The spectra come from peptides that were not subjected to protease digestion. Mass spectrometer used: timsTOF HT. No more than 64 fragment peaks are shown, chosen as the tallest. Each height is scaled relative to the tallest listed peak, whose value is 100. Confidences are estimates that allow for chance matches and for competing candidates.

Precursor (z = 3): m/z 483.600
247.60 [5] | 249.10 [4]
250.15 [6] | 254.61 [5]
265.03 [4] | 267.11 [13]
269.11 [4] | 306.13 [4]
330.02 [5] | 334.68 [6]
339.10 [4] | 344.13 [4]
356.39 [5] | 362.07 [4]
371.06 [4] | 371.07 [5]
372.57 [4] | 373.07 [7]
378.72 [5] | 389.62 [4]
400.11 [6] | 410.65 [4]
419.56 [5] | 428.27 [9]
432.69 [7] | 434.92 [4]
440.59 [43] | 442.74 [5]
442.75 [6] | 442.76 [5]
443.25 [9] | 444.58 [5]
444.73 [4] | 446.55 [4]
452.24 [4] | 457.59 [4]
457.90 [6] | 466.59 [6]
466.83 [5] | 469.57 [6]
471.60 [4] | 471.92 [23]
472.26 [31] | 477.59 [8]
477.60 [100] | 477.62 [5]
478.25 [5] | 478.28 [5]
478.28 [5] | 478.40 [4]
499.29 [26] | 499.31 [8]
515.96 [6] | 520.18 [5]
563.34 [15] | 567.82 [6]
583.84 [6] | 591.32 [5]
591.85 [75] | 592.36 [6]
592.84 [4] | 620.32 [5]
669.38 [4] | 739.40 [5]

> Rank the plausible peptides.
1) EHGKLQAWAPRR, 0.99

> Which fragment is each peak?
428.27 = y3+, 499.31 = y4+, 378.72 = y6++, 442.74 = y7++, 499.29 = y8++, 563.34 = y9++, 591.85 = y10++, 440.59 = y11+++, 267.11 = b2+, 334.68 = y5-NH3++, 739.40 = y6-NH3+, 249.10 = b2-H2O+, 477.60 = prec-H2O+++